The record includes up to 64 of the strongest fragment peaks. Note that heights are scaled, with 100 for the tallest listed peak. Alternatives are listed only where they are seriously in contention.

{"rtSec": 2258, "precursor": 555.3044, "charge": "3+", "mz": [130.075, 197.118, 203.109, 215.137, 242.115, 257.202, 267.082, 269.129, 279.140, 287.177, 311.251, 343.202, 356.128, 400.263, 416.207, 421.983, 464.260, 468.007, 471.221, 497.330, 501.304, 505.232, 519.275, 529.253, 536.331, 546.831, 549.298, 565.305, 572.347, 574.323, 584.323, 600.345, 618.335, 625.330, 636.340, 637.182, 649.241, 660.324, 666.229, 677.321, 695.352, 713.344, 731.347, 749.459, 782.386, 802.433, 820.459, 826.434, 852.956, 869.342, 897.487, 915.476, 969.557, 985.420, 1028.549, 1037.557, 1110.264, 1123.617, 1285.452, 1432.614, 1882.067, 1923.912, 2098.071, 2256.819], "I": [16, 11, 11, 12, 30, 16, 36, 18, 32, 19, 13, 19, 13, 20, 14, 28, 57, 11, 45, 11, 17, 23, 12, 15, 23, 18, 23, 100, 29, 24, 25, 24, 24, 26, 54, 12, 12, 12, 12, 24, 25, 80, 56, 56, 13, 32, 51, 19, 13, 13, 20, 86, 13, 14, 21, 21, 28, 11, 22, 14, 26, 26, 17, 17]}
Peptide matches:
1. TTGALESAIAIATGKM[Oxidation]L - confident, 99%
PTMs: oxidation on M16 | Chemical formula: C71H126N18O25S | Bonds covered: 9 of 16 | From protein: Pro-cathepsin H (CTSH, P09668) | Position in protein: 146-162 | Species: Homo sapiens | Neutral mass: 1662.891 Da
Peak assignments: 203.109 [b2], 215.137 [y2-CH4SO], 242.115 [b3-H2O], 279.140 [y2], 287.177 [int(TGK)], 343.202 [int(TGAL)], 400.263 [y4-CH4SO], 464.260 [y4], 501.304 [y5-CH4SO], 549.298 [precursor-H2O^3+], 565.305 [y5], 572.347 [y6-CH4SO], 618.335 [y6-H2O], 636.340 [y6], 660.324 [b7], 713.344 [b8-H2O], 731.347 [b8], 802.433 [y8-H2O], 820.459 [y8], 826.434 [b9-H2O], 897.487 [b10-H2O], 915.476 [b10], 1028.549 [b11]

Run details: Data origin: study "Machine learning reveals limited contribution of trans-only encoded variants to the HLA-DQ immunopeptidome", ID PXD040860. The sample was sourced from Homo sapiens. Conditions of this sample: run type: fraction series; strain: IHW09013; material: HLA-homozygous B lymphoblastoid cells; medium: RPMI with 15% fetal bovine serum and sodium pyruvate; extract: HLA-DQ-bound peptides (SPVL3 antibody affinity eluate); fraction: RP-HPLC fraction 28. Data were acquired on peptides that had not been treated with a protease. Instrument: TripleTOF 5600.